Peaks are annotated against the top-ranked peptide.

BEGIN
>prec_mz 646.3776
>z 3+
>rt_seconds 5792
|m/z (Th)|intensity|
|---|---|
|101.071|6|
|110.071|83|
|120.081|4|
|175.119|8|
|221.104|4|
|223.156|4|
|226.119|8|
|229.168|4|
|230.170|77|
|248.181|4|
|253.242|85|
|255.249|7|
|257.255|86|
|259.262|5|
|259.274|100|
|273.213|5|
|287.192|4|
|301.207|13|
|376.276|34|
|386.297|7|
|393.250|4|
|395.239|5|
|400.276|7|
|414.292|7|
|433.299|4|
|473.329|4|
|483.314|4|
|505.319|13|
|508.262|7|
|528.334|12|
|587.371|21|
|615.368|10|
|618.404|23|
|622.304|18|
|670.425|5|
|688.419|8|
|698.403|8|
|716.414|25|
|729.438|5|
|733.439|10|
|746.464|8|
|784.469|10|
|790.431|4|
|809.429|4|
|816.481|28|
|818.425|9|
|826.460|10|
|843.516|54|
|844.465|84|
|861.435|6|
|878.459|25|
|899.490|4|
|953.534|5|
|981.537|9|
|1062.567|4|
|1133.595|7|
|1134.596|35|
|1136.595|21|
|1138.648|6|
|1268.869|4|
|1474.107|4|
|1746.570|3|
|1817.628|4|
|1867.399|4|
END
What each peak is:
y1 +K[TMT6plex]	376.276
y2 +E	505.319
y3 +L	618.404
y4 +Q	746.464
y5 +P	843.516
b1 +[TMT6plex]-G	287.192
b2 +I	400.276
b3 +Q	528.334
b4 +S	615.368
b5 +T	716.414
b7 +QH	981.537
y4-NH3	729.438
b5-H2O	698.403
b6-H2O	826.460
a4	587.371
a5	688.419
a7	953.534
immonium Q	101.071
immonium H	110.071
cleaved tag	230.170
Likeliest peptide: [TMT6plex]-GIQSTQHIPQLEK[TMT6plex] (0.99)
Formula: C80[13C]8H147N21[15N]2O25; Monoisotopic mass: 1936.1148 Da; Error: -2.0 ppm; Cleavages seen: 11 of 12; Precursor neutral mass: 1936.111 Da; Order not fixed by the main ion series: Q6-H7
Apparently also in the isolation window: [TMT6plex]-YDNPVLVSR (2+, m/z 646.36): y1 175.119, b2 508.262, b3 622.304, y6 670.425, y7 784.469, b5 818.425, y8 899.490

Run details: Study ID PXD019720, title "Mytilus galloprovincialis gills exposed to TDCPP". The sample is from Mytilus galloprovincialis. Protein cleavage by trypsin. Note that the instrument was LTQ Orbitrap Elite.